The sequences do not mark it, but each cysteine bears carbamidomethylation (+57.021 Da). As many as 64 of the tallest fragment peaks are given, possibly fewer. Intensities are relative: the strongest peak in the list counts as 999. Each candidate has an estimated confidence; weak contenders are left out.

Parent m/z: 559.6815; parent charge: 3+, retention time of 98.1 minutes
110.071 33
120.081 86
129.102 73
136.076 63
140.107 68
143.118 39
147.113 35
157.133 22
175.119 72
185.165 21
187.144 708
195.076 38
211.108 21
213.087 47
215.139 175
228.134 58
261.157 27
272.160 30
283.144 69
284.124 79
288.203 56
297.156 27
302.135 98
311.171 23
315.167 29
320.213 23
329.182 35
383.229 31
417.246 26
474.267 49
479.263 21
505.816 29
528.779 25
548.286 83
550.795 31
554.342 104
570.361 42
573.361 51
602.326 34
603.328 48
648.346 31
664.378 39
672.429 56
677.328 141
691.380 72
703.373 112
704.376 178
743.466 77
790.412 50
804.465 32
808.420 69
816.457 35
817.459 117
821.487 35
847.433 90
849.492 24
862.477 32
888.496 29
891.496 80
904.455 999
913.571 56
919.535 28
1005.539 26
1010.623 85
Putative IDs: {"LKQSLPPGLAVK[Propionyl]ELK": 0.35}
Precursor neutral mass: 1676.023 Da
Peak annotations:
y1-H2O: 129.102
y1: 147.113
y9^2: 505.816
y10^2: 554.342
b5: 570.361
y4: 573.361
y5: 672.429
y6: 743.466
b8-NH3: 804.465
b8: 821.487
y8: 913.571
y9: 1010.623

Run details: Organisms in this study: Escherichia coli and Homo sapiens. The sample was digested using trypsin. Setup: Orbitrap Eclipse, HCD.